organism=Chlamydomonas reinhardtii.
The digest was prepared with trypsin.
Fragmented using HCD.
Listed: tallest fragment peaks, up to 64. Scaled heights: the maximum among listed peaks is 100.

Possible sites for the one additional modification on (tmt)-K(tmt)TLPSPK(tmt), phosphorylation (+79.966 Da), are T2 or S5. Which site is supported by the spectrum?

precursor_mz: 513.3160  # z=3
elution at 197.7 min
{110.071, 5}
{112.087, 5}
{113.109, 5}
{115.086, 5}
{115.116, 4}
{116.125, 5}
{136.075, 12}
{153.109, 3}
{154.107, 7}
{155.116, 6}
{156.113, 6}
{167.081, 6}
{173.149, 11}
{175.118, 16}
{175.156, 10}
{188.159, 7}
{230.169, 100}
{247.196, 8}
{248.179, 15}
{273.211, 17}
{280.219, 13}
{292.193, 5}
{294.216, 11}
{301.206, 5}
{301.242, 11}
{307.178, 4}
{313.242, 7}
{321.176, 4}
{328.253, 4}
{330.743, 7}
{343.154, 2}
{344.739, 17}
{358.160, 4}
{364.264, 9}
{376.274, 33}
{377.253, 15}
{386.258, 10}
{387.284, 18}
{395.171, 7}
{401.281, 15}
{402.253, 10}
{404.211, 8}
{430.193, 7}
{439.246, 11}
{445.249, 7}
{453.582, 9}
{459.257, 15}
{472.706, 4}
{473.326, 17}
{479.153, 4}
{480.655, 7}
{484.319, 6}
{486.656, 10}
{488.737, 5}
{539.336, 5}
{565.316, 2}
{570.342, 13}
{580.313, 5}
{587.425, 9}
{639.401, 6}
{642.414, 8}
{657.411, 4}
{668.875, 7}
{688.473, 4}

The evidence from b2^2 at 344.739, b3^2 at 401.281 and b2 at 688.473 fits S5 and not T2. The modification sits at S5, so the peptide is (tmt)-K(tmt)TLPS(ph)PK(tmt).

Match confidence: 0.95
Identified fragments: {"intact tag": 230.169, "y1": 376.274, "y2": 473.326, "b2^2": 344.739, "b3^2": 401.281, "b1^2": 294.216, "b1": 587.425, "precursor-H3PO4^3": 480.655, "b5-H3PO4^2": 484.319, "y4-H3PO4": 639.401, "b2": 688.473}